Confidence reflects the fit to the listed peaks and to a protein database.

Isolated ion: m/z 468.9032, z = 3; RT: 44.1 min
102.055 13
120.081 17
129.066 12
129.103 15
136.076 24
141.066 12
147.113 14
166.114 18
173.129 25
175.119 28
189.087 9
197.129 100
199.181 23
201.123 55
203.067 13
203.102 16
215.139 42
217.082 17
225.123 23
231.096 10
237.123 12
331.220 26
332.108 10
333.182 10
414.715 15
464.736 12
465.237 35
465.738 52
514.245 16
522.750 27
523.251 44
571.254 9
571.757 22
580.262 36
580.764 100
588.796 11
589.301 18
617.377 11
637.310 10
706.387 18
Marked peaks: imm E = 102.055; y1-H2O = 129.103; y1 = 147.113; a2 = 201.123; y10^2 = 588.796; y5 = 617.377
Putative peptide: DLSDEDISNLRK (probable, 90%)
Formula: C57H97N17O24 | Calculated mass: 1403.6892 Da | Error: -1.0 ppm | Matched intensity: 12% | Backbone bonds with an ion: 3 of 11 | Order taken from the database: D1-L2, S3-I7, S8-R11

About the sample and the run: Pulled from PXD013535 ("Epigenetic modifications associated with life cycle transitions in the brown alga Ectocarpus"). The sample material stems from Ectocarpus siliculosus. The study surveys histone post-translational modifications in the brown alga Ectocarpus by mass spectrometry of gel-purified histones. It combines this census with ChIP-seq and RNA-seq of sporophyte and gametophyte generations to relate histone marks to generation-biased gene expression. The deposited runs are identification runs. Sample conditions: strain: Ec32; material: histones from isolated nuclei; extract: acid-extracted histones, SDS-PAGE gel band, protease digest. The digest was prepared with trypsin. Spectra from Q Exactive HF-X, fragmentation method HCD.